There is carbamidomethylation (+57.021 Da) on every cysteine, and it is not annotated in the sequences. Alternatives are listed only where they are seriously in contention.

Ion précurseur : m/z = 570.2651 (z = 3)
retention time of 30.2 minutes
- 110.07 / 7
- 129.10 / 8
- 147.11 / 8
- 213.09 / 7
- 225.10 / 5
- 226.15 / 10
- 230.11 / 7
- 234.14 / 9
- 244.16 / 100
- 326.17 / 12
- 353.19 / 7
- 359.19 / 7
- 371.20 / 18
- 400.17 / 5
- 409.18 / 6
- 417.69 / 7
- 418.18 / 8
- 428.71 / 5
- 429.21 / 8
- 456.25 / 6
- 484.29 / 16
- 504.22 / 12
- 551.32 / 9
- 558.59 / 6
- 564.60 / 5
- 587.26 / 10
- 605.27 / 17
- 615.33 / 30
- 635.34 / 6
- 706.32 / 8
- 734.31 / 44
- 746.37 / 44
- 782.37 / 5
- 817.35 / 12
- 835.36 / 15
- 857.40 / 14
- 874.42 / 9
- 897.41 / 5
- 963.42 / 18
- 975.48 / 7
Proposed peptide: SREMTETQMMIHSK
ID confidence: very high
Molecular formula: C68H117N21O24S3
Calculated monoisotopic mass: 1707.7742 Da
Precursor error: -0.5 ppm
Explained intensity: 65%
Protein match: G-protein coupled receptor 183 (GPR183, P32249)
Position in protein: 343-356
Measured neutral mass: 1707.773 Da
Order taken from the database: S1-M4
Fragment matches:
110.07 immonium H
129.10 y1-H2O
147.11 y1
225.10 int HS
230.11 int TQ
234.14 y2
353.19 y3-H2O
371.20 y3
409.18 b7-H2O++
418.18 b7++
428.71 y7-H2O++
429.21 y7-NH3++
484.29 y4
504.22 b4
587.26 b5-H2O
605.27 b5
615.33 y5
706.32 a6
734.31 b6
746.37 y6
817.35 b7-H2O
835.36 b7
857.40 y7-NH3
874.42 y7
963.42 b8
975.48 y8

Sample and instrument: The sample was prepared from Homo sapiens. Fragmentation mode: HCD.